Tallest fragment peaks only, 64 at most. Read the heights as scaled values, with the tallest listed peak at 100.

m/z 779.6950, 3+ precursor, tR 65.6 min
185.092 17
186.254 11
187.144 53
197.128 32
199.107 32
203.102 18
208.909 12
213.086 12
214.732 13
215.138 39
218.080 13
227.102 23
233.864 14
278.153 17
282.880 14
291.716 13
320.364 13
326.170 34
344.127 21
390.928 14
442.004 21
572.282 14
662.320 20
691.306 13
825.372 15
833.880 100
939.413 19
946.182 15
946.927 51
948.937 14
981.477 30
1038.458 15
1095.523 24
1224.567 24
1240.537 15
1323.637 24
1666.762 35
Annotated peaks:
y14 2+	833.880
a2	187.144
y16 2+	946.927
b2	215.138
y14	1666.762
b3-H2O	326.170
b2-H2O	197.128
int TP	199.107
y8	981.477
y11	1323.637
y10	1224.567
y9	1095.523
int PE	227.102
int PMD	344.127
y11 2+	662.320
y2	278.153
y14-NH3 2+	825.372
b17 2+	948.937
Putative peptide: LTETPEPMDVENPERTGYMK (90%)
Mods: none; Intensity explained: 68%; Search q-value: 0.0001; Protein: Signal transducer and activator of transcription (STAT1, A0A671XHP9); Taxon: Sparus aurata

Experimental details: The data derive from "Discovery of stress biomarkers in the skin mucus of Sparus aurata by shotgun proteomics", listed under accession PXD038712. Biological source: Sparus aurata. Sample details: material: skin mucus; treatment: hypoxia. Protease: trypsin. Measured on Q Exactive.